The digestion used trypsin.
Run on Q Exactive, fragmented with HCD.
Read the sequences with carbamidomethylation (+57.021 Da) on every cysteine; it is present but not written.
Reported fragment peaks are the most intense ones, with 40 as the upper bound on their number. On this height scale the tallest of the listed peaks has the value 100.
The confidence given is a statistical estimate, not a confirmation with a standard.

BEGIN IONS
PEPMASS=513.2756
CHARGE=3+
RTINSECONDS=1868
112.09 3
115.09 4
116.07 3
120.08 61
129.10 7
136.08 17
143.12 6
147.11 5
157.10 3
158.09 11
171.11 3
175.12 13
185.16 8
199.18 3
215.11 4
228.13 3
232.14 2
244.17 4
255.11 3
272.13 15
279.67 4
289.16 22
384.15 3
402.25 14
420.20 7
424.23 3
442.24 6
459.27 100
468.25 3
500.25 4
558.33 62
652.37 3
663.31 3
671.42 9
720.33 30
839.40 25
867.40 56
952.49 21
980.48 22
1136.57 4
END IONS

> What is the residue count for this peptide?
The peptide has 14 residues.

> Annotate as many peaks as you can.
112.09 [immonium R-NH3] | 120.08 [immonium F] | 129.10 [int(VG-CO)] | 136.08 [immonium Y] | 143.12 [int(GL-CO)] | 157.10 [int(VG)] | 158.09 [y1-NH3] | 171.11 [int(GL)] | 175.12 [y1] | 215.11 [y2-NH3] | 228.13 [int(GLG)] | 232.14 [y2] | 255.11 [b2-NH3] | 272.13 [b2] | 279.67 [y6 2+] | 289.16 [y3] | 384.15 [b3-NH3] | 402.25 [y4] | 442.24 [y5-NH3] | 459.27 [y5] | 500.25 [b4] | 558.33 [y6] | 663.31 [b5] | 671.42 [y7] | 720.33 [b6] | 839.40 [a7] | 867.40 [b7] | 952.49 [a8] | 980.48 [b8] | 1136.57 [b10]

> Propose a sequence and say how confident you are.
1. DREVYGFIVGLGGR - 99%

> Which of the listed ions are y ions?
y1, y2, y3, y4, y5, y6 and y7.